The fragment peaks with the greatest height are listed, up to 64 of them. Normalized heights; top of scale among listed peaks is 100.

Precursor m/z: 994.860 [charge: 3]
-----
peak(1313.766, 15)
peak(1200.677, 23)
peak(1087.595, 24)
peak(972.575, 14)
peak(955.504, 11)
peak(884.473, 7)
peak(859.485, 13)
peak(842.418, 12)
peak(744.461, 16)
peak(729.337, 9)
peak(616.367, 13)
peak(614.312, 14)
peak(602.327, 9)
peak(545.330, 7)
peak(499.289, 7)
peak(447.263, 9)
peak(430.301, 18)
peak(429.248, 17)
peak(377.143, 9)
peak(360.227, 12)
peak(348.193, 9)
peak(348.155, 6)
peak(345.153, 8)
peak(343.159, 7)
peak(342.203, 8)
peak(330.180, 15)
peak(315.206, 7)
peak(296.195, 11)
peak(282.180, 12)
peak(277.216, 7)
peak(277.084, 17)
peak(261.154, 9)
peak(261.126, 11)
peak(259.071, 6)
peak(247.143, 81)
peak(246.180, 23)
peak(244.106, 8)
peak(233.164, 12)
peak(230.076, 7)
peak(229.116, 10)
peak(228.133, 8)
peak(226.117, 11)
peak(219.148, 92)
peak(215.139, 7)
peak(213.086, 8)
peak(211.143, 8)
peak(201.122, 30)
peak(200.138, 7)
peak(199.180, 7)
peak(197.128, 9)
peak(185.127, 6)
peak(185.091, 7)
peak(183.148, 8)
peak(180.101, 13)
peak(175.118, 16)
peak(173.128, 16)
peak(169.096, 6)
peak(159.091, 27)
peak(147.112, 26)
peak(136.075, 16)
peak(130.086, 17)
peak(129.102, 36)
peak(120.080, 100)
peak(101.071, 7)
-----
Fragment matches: 120.080: immonium F, 129.102: y_1-H2O, 130.086: y_1-NH3, 147.112: y_1, 159.091: immonium W, 173.128: LS-CO internal, 185.127: AI internal, 200.138: KA internal, 201.122: LS internal, 219.148: a_2, 228.133: NL internal, 229.116: LD internal, 230.076: DN internal, 244.106: GW internal, 246.180: y_2, 247.143: b_2, 261.126: LM(ox) internal, 277.084: M(ox)E internal, 330.180: FLS-H2O internal, 342.203: LLD internal, 343.159: DNL internal, 345.153: TGW internal, 348.193: FLS internal, 360.227: b_3, 377.143: FDN internal, 429.248: b_4-H2O, 430.301: y_4, 447.263: b_4, 545.330: y_5, 616.367: y_6, 744.461: y_7, 859.485: y_8, 972.575: y_9, 1087.595: y_10, 1200.677: y_11, 1313.766: y_12
Best candidate: VFLSLM(ox)ETGWFDNLLLDIDKADAIVK (prob. 0.99)
PTMs: oxidation on M6; Calculated mass: 2981.5460 Da; Bond coverage: 14 of 25; Neutral mass: 2981.558 Da; Residues the ladder does not order: V1-F2, L5-L14, A23-I24

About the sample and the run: organism=Homo sapiens. Experimental condition: strain: HUVEC (primary human umbilical vein endothelial cells); material: endothelial cells; treatment: interleukin 1-beta; extract: nuclear protein fraction; method: label-free DDA, Q Exactive. For digestion, trypsin was used. Fragmentation = HCD.